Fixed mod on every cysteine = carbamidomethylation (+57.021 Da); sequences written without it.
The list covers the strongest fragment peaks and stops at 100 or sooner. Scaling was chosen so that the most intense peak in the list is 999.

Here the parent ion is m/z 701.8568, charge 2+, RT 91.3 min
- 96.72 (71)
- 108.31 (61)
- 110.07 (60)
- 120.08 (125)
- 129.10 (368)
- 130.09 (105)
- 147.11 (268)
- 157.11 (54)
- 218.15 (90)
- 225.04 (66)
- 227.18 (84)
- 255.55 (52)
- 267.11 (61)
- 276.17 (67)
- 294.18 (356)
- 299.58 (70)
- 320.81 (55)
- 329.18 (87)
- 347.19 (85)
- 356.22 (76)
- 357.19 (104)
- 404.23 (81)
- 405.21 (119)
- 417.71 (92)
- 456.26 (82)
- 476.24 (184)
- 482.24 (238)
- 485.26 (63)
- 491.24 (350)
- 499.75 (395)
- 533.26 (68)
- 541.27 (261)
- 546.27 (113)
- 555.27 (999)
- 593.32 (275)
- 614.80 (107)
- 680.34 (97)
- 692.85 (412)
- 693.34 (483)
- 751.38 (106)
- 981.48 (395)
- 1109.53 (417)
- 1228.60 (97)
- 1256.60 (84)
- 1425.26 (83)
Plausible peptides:
1. RAEVHSATEQFK (prob. 99%)
Molecular formula: C60H95N19O20
Monoisotopic mass: 1401.7001 Da
Precursor mass error: -0.7 ppm
Protein: NADH-quinone oxidoreductase subunit I (nuoI, O25858)
Observed mass: 1401.699 Da
Order taken from the database: R1-E3, S6-A7, T8-E9
Assignments: 555.27 (b10(2+)), 693.34 (precursor-NH3(2+)), 1109.53 (b10), 692.85 (precursor-H2O(2+)), 981.48 (b9), 129.10 (y1-H2O), 294.18 (y2), 491.24 (b9(2+)), 593.32 (b5), 147.11 (y1), 482.24 (b9-H2O(2+)), 120.08 (immonium F), 405.21 (y3-NH3), 546.27 (b10-H2O(2+)), 614.80 (y11-H2O(2+)), 751.38 (b7), 130.09 (y1-NH3), 357.19 (b3), 1228.60 (y11-H2O), 417.71 (b8-H2O(2+)), 1256.60 (b11), 456.26 (b4), 404.23 (y3-H2O), 110.07 (immonium H)

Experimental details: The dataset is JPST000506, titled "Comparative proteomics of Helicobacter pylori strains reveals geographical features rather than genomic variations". Sample conditions: organism: Helicobacter pylori. Enzyme used for proteolysis: trypsin.